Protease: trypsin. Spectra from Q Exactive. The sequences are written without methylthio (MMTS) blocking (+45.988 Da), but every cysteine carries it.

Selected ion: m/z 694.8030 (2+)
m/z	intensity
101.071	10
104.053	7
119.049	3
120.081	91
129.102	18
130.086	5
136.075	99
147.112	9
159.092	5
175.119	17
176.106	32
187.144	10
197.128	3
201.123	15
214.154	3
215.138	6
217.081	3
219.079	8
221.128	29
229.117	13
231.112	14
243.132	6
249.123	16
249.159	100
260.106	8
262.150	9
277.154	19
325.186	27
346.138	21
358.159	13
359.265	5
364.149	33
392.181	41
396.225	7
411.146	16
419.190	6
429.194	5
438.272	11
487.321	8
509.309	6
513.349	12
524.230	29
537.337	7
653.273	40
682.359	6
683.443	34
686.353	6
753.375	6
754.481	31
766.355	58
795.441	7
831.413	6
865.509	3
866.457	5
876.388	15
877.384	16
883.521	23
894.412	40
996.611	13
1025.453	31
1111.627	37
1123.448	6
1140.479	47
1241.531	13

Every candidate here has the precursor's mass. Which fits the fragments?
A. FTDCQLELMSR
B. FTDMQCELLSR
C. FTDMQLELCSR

C.

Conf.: 99%
Fragment matches:
- 101.071: imm. Q
- 104.053: imm. M
- 120.081: imm. F
- 175.119: y1
- 215.138: int. LE-CO
- 217.081: int. TD
- 221.128: a2
- 231.112: b2-H2O
- 243.132: int. LE
- 249.123: b2
- 260.106: int. MQ
- 262.150: y2
- 346.138: b3-H2O
- 364.149: b3
- 411.146: y3
- 524.230: y4
- 653.273: y5
- 766.355: y6
- 877.384: y7-NH3
- 894.412: y7
- 1025.453: y8
- 1123.448: y9-NH3
- 1140.479: y9
- 1241.531: y10